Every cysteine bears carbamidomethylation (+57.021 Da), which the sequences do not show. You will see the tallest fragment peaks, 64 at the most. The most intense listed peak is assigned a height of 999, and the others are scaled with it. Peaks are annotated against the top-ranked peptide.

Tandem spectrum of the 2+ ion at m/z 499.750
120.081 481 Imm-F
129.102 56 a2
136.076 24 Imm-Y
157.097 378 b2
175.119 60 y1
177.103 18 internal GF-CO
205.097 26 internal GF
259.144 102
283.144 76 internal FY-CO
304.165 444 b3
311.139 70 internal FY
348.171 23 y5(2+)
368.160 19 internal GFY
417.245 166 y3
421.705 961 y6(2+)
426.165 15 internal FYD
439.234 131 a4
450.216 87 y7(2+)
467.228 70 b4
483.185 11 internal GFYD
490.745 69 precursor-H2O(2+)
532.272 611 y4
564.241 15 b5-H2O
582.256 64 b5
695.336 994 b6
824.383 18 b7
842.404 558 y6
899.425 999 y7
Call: VGFYDIER (prob. 0.99)
Formula: C46H67N11O14 | Calculated monoisotopic mass: 997.4869 Da | Matched intensity: 98% | Observed mass: 997.485 Da | Residues the ladder does not order: none

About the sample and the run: Sample conditions: run type: standard. The spectra were recorded with HCD fragmentation. The sample consists of synthetic peptides.